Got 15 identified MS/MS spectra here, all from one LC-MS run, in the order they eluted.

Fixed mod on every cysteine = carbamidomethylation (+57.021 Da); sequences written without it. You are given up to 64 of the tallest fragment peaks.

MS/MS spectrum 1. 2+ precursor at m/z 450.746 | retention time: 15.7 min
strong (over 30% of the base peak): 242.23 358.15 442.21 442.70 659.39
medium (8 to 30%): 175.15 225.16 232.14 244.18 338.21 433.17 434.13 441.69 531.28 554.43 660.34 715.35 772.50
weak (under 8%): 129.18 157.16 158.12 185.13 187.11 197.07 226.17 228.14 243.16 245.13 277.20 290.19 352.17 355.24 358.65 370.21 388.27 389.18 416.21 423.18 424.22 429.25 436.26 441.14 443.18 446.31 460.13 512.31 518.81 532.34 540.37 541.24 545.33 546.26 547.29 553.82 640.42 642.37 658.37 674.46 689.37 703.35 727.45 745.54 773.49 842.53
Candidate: LQQAAVDR
How sure: 0.99
Monoisotopic mass: 899.4825 Da; Explained intensity: 43%; Backbone bonds with an ion: 5 of 7
Annotation: 157.16 [y1-H2O] | 158.12 [y1-NH3] | 175.15 [y1] | 225.16 [b2-NH3] | 242.23 [b2] | 290.19 [y2] | 352.17 [b3-H2O] | 370.21 [b3] | 389.18 [y3] | 423.18 [b4-H2O] | 442.21 [p-H2O²⁺] | 442.70 [p-NH3²⁺] | 512.31 [b5] | 531.28 [y5] | 532.34 [y5 isotope] | 642.37 [y6-NH3] | 659.39 [y6] | 660.34 [y6 isotope]

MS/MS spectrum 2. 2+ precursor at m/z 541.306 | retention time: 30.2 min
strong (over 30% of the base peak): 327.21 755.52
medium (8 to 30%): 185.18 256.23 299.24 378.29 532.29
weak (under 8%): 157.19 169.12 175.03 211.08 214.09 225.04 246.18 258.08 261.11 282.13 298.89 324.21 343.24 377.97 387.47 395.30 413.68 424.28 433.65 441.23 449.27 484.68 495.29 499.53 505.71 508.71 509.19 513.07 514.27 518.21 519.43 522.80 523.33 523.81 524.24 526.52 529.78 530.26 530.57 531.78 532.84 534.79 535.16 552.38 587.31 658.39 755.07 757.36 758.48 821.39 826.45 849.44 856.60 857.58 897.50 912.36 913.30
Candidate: LAAAPAGGGVAAR
How sure: 0.99
Monoisotopic mass: 1080.6040 Da; Explained intensity: 69%; Backbone bonds with an ion: 6 of 12
Annotation: 175.03 [y1] | 185.18 [b2] | 256.23 [b3] | 299.24 [a4] | 327.21 [b4] | 378.29 [y9²⁺] | 449.27 [y11²⁺] | 495.29 [b6] | 530.26 [y6] | 532.29 [p-H2O²⁺] | 552.38 [b7] | 587.31 [y7] | 755.52 [y9] | 826.45 [y10] | 897.50 [y11]

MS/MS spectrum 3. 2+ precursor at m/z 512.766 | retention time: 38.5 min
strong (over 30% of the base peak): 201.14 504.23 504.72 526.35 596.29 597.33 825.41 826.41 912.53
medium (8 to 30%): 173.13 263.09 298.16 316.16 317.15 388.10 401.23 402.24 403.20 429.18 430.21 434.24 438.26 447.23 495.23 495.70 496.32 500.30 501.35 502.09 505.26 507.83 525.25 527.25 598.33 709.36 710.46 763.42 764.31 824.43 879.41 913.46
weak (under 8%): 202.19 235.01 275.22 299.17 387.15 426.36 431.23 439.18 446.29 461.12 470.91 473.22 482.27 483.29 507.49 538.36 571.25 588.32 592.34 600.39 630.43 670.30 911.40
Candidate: ISDIASYQK
How sure: 0.99
Monoisotopic mass: 1023.5237 Da; Explained intensity: 38%; Backbone bonds with an ion: 7 of 8
Annotation: 173.13 [a2] | 201.14 [b2] | 263.09 [y4²⁺] | 275.22 [y2] | 298.16 [b3-H2O] | 316.16 [b3] | 401.23 [a4] | 429.18 [b4] | 438.26 [y3] | 482.27 [b5-H2O] | 500.30 [b5] | 504.23 [p-H2O²⁺] | 504.72 [p-NH3²⁺] | 525.25 [y4] | 596.29 [y5] | 709.36 [y6] | 824.43 [y7] | 911.40 [y8]

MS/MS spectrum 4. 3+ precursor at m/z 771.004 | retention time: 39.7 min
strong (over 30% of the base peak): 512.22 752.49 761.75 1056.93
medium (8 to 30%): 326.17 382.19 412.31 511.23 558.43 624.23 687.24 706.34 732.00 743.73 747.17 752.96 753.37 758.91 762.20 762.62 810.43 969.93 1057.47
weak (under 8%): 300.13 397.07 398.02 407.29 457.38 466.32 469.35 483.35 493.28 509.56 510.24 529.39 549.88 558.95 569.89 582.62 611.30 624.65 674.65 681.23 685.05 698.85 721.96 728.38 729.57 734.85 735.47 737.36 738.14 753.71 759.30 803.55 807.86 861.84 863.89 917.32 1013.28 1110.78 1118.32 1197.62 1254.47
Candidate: VVSSSEDNYSEEEEEEPKPK
How sure: 0.90
Monoisotopic mass: 2310.0023 Da; Explained intensity: 23%; Backbone bonds with an ion: 7 of 19
Annotation: 469.35 [y4] | 728.38 [b13²⁺] | 747.17 [y12²⁺] | 861.84 [y14²⁺] | 969.93 [y16²⁺] | 1056.93 [y18²⁺] | 1197.62 [b11]

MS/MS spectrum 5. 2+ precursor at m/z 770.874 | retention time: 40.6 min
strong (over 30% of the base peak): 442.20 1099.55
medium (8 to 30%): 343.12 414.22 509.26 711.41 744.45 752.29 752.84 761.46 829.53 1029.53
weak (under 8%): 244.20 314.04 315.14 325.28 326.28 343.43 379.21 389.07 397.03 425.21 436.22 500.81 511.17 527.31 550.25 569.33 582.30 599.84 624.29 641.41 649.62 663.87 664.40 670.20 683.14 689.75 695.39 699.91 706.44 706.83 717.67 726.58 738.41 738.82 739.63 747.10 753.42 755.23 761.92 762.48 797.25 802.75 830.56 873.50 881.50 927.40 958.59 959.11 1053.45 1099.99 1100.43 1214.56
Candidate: VNEVPEEPGTSSAPK
How sure: 0.99
Monoisotopic mass: 1539.7417 Da; Explained intensity: 40%; Backbone bonds with an ion: 5 of 14
Annotation: 244.20 [y2] | 325.28 [b3-H2O] | 343.12 [b3] | 414.22 [a4] | 425.21 [b4-NH3] | 442.20 [b4] | 744.45 [y8] | 873.50 [y9] | 1099.55 [y11]

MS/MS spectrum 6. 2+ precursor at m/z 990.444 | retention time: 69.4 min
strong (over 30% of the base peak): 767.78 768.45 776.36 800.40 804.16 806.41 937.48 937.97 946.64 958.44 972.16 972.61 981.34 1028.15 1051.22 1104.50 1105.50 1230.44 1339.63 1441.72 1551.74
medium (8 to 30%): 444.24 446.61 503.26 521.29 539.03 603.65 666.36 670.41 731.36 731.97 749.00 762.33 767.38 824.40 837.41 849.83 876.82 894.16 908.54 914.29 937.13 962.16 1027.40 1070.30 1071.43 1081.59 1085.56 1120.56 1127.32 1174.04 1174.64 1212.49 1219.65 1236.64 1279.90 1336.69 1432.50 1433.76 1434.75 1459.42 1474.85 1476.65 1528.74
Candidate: YTIQEDGHTEWVSCVR
How sure: 0.90
Monoisotopic mass: 1978.8843 Da; Explained intensity: 11%; Backbone bonds with an ion: 3 of 15
Annotation: 521.29 [y4] | 806.41 [y6] | 981.34 [p-H2O²⁺] | 1027.40 [b9-H2O] | 1212.49 [y10-H2O] | 1230.44 [y10] | 1459.42 [b12]

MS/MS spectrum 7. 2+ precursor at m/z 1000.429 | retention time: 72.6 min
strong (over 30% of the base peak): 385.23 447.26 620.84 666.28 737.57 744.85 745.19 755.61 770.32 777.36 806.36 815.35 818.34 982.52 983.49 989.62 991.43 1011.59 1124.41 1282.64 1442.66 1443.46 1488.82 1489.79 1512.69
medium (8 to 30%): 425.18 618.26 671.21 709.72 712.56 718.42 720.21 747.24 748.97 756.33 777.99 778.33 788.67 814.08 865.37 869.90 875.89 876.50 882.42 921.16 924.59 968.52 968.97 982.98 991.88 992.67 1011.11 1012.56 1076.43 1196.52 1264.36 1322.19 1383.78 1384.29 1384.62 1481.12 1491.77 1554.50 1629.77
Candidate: SNVAWCSALSM(ox)SDGASNAR
How sure: 0.90
Monoisotopic mass: 1998.8524 Da; Explained intensity: 29%; Backbone bonds with an ion: 7 of 18
Annotation: 447.26 [y4] | 718.42 [b6] | 777.36 [y8] | 876.50 [b8] | 989.62 [b9] | 991.43 [p-H2O²⁺] | 1011.59 [y10] | 1012.56 [y10 isotope] | 1076.43 [b10] | 1124.41 [y11] | 1282.64 [y13] | 1442.66 [y14] | 1443.46 [y14 isotope]

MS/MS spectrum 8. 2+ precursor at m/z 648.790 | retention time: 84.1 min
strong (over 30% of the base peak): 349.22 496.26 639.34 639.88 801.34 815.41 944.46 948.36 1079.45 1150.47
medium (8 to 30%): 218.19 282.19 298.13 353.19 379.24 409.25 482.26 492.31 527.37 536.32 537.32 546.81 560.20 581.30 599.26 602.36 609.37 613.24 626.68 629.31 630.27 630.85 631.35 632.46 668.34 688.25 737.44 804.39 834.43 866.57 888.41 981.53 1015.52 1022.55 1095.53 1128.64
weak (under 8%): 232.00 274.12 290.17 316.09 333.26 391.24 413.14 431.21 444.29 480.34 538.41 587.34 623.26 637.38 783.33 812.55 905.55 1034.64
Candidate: (ac)-GSEDEQIFMAK
How sure: 0.99
Monoisotopic mass: 1295.5704 Da; Explained intensity: 54%; Backbone bonds with an ion: 9 of 10
Annotation: 218.19 [y2] | 298.13 [b3-H2O] | 316.09 [b3] | 349.22 [y3] | 413.14 [b4-H2O] | 431.21 [b4] | 496.26 [y4] | 560.20 [b5] | 599.26 [y10²⁺] | 609.37 [y5] | 639.88 [p-H2O²⁺] | 688.25 [b6] | 737.44 [y6] | 783.33 [b7-H2O] | 801.34 [b7] | 866.57 [y7] | 948.36 [b8] | 981.53 [y8] | 1079.45 [b9] | 1150.47 [b10]

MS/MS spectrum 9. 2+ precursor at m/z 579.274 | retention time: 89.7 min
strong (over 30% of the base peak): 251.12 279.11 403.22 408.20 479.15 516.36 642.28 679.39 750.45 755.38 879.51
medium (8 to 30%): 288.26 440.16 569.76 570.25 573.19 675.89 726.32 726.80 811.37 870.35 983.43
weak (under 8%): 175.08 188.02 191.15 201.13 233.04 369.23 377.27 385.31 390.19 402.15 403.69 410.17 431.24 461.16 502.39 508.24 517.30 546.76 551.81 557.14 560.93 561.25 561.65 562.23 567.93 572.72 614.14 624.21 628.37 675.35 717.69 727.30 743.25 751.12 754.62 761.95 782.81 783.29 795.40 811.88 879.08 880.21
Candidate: DYEAYLDLR
How sure: 0.99
Monoisotopic mass: 1156.5401 Da; Explained intensity: 81%; Backbone bonds with an ion: 7 of 8
Annotation: 175.08 [y1] | 251.12 [a2] | 279.11 [b2] | 288.26 [y2] | 385.31 [y3-H2O] | 390.19 [b3-H2O] | 403.22 [y3] | 408.20 [b3] | 440.16 [y7²⁺] | 461.16 [b4-H2O] | 479.15 [b4] | 516.36 [y4] | 517.30 [y4 isotope] | 570.25 [p-H2O²⁺] | 624.21 [b5-H2O] | 642.28 [b5] | 679.39 [y5] | 750.45 [y6] | 755.38 [b6] | 870.35 [b7] | 879.51 [y7] | 983.43 [b8]

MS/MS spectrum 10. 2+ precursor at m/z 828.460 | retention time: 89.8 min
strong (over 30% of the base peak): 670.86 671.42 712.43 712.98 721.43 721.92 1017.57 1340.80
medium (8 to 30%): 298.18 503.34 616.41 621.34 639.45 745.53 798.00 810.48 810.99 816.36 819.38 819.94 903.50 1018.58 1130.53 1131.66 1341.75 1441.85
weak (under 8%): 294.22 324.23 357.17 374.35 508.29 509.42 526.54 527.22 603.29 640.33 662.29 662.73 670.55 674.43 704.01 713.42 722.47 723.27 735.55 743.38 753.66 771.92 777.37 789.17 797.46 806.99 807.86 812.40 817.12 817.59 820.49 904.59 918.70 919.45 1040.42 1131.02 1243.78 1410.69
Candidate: ITTPLLNSAELEQVK
How sure: 0.99
Monoisotopic mass: 1654.9142 Da; Explained intensity: 61%; Backbone bonds with an ion: 13 of 14
Annotation: 298.18 [b3-H2O] | 357.17 [y3-NH3] | 374.35 [y3] | 503.34 [y4] | 508.29 [b5-H2O] | 616.41 [y5] | 621.34 [b6-H2O] | 639.45 [b6] | 640.33 [b6 isotope] | 670.86 [y12²⁺] | 712.43 [y13-H2O²⁺] | 721.43 [y13²⁺] | 735.55 [b7-H2O] | 745.53 [y6] | 771.92 [y14²⁺] | 816.36 [y7] | 819.38 [p-H2O²⁺] | 903.50 [y8] | 904.59 [y8 isotope] | 1017.57 [y9] | 1018.58 [y9 isotope] | 1130.53 [y10] | 1243.78 [y11] | 1340.80 [y12] | 1341.75 [y12 isotope] | 1410.69 [b13] | 1441.85 [y13]

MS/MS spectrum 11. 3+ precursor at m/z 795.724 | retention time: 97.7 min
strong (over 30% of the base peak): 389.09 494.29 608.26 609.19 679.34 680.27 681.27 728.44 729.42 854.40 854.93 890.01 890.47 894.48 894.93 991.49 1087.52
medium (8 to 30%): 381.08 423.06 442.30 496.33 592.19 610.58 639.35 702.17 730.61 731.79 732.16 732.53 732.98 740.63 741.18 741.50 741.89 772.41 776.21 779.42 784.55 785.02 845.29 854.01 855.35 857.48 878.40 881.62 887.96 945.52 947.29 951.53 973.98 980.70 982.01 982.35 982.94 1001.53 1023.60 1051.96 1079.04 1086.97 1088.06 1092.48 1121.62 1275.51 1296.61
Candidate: NVATISANSDHAIGELIANAM(ox)EK
How sure: 0.90
Monoisotopic mass: 2384.1642 Da; Explained intensity: 24%; Backbone bonds with an ion: 7 of 22
Annotation: 423.06 [y3] | 494.29 [y4] | 608.26 [y5] | 679.34 [y6] | 741.18 [b15²⁺] | 854.40 [b17²⁺] | 945.52 [a10] | 982.01 [b20²⁺] | 1086.97 [y21²⁺] | 1092.48 [b11-H2O] | 1275.51 [y12]

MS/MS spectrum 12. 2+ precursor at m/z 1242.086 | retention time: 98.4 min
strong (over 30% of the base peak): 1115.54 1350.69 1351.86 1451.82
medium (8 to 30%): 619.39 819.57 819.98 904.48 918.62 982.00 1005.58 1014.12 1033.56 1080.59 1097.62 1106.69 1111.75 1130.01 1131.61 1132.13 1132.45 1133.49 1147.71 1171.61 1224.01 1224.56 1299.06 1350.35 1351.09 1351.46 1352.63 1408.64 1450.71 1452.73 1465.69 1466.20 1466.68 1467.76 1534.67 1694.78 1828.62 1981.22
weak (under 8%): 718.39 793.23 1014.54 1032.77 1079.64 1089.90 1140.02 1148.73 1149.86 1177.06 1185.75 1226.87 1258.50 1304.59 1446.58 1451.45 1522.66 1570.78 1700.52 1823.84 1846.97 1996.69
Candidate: VSSLTGDEGDATPFTSVTVDEISR
How sure: 0.99
Monoisotopic mass: 2482.1711 Da; Explained intensity: 37%; Backbone bonds with an ion: 11 of 23
Annotation: 619.39 [y5] | 718.39 [y6] | 819.57 [y7] | 918.62 [y8] | 1005.58 [y9] | 1014.54 [b11-H2O] | 1106.69 [y10] | 1115.54 [b12-H2O] | 1140.02 [y22-H2O²⁺] | 1350.69 [y12] | 1450.71 [a15] | 1451.82 [y13] | 1452.73 [y13 isotope] | 1522.66 [y14] | 1694.78 [y16] | 1823.84 [y17] | 1846.97 [b19-H2O]

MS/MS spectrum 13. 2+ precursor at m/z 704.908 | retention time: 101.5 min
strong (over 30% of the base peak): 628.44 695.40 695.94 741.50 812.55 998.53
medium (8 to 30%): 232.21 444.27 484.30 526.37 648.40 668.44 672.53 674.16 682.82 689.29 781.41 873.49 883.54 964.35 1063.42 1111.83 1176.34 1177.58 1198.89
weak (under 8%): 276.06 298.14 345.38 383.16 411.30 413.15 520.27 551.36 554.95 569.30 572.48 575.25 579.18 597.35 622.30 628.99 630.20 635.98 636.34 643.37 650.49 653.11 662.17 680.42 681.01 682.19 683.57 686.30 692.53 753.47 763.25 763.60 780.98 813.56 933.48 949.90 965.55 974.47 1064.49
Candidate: LPSLDAALPAALTR
How sure: 0.99
Monoisotopic mass: 1407.8086 Da; Explained intensity: 58%; Backbone bonds with an ion: 8 of 13
Annotation: 298.14 [b3] | 411.30 [b4] | 526.37 [b5] | 569.30 [a6] | 597.35 [b6] | 628.44 [y6] | 648.40 [y13²⁺] | 650.49 [b7-H2O] | 668.44 [b7] | 695.94 [p-H2O²⁺] | 741.50 [y7] | 753.47 [a8] | 763.60 [b8-H2O] | 781.41 [b8] | 812.55 [y8] | 813.56 [y8 isotope] | 883.54 [y9] | 998.53 [y10] | 1111.83 [y11] | 1198.89 [y12]

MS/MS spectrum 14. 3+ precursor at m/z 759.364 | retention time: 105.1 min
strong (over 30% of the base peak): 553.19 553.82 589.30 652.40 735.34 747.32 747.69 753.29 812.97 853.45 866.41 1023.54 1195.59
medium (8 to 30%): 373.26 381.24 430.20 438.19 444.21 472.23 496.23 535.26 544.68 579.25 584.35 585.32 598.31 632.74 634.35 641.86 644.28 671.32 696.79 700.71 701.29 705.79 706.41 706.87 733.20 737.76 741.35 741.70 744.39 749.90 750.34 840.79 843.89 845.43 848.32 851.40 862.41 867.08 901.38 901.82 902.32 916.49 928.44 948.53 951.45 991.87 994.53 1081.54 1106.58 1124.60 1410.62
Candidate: (pyro)-QGLMTTVHATTASQLTVDGSM(ox)K
How sure: 0.99
Monoisotopic mass: 2275.0824 Da; Explained intensity: 63%; Backbone bonds with an ion: 12 of 21
Annotation: 381.24 [y3] | 438.19 [y4] | 496.23 [b5-H2O] | 535.26 [y5-H2O] | 553.19 [y5] | 553.82 [b11-H2O²⁺] | 589.30 [b12-H2O²⁺] | 598.31 [b12²⁺ or b6-NH3] | 641.86 [b13²⁺] | 652.40 [y6] | 705.79 [b14²⁺] | 735.34 [y7-H2O] | 753.29 [y7] | 812.97 [b16²⁺] | 851.40 [b8] | 853.45 [b17-H2O²⁺] | 862.41 [b17²⁺] | 866.41 [y8] | 948.53 [b19²⁺] | 991.87 [b20²⁺] | 994.53 [y9] | 1023.54 [b10] | 1081.54 [y10] | 1106.58 [b11-H2O] | 1124.60 [b11] | 1195.59 [b12] | 1410.62 [b14]

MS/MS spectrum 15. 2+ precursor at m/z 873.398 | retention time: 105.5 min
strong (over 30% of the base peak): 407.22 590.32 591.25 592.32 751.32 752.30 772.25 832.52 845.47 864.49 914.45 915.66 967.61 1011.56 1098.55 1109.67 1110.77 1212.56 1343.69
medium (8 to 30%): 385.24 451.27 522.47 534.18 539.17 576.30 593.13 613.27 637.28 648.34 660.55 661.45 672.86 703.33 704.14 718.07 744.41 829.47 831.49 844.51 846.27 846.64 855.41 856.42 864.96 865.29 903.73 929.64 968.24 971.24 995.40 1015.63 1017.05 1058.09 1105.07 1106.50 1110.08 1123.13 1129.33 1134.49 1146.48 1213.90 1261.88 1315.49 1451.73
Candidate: AMSIMNSFINDAFER
How sure: 0.99
Monoisotopic mass: 1744.7913 Da; Explained intensity: 26%; Backbone bonds with an ion: 8 of 14
Annotation: 385.24 [b4-H2O] | 451.27 [y3] | 522.47 [y4] | 534.18 [b5] | 637.28 [y5] | 648.34 [b6] | 751.32 [y6] | 752.30 [y6 isotope] | 995.40 [b9] | 1011.56 [y8] | 1098.55 [y9] | 1109.67 [b10] | 1212.56 [y10] | 1343.69 [y11]

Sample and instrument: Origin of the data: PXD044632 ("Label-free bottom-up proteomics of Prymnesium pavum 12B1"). The sample under study is from Prymnesium parvum. Peptides were generated by digestion with trypsin. Instrument: Orbitrap Fusion, CID. Low-resolution MS/MS; allow 0.5 m/z on fragment masses.